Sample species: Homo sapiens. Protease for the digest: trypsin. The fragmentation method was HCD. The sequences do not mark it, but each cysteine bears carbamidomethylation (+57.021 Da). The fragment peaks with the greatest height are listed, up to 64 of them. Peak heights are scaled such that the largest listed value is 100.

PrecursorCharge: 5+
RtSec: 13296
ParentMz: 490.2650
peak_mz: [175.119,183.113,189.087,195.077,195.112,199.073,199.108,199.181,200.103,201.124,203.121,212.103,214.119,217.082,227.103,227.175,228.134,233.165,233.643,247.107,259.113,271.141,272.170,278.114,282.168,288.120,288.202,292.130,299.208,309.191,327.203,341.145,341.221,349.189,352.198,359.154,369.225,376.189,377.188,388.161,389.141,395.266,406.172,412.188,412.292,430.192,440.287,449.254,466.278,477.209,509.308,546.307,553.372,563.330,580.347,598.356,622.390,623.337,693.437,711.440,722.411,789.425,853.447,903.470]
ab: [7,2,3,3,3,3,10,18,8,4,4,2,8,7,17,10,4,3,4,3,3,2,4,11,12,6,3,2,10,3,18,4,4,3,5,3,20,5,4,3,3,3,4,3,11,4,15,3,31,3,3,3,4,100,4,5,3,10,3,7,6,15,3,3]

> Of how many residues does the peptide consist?
It has 24 residues.

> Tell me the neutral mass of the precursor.
First m/z − 1.00728, then × 5: 2446.289 Da.

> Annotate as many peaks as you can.
y1 +R 175.12 | y2 +P 272.17 | y3 +P 369.23 | y4 +P 466.28 | y4^2+ 233.64 | y5 +P 563.33 | y5^2+ 282.17 | y7 +PE 789.43 | y8 +N 903.47 | b2 +IL 227.18 | b4 +GG 341.22 | b5 +V 440.29 | b6 +I 553.37 | b8 +SA 711.44 | y3-NH3 352.20 | y4-NH3 449.25 | y5-NH3 546.31 | b7-H2O 622.39 | b8-H2O 693.44 | a2 199.18 | a5 412.29 | internal IS-H2O 183.11 | internal SE-CO 189.09 | internal PP 195.11 | internal SE-H2O 199.07 | internal PE-CO 199.11 | internal AQ 200.10 | internal IS 201.12 | internal NP 212.10 | internal GGV 214.12 | internal SE 217.08 | internal PE 227.10 | internal LGG 228.13 | internal AAQ 271.14 | internal YN 278.11 | internal SEA 288.12 | internal QY 292.13 | internal LGGV 327.20 | internal NPE 341.15 | internal SEAA 359.15 | internal QYN 406.17 | internal AQYN 477.21

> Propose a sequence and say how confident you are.
ILGGVISAISEAAAQYNPEPPPPR
Confidence: 99%

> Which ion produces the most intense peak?
m/z 563.330 is y5: the last 5 residues (PPPPR), charge 1+.

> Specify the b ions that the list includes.
b2, b4, b5, b6 and b8.

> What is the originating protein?
Calpain small subunit 1 (CAPNS1, P04632), residues 61 to 84.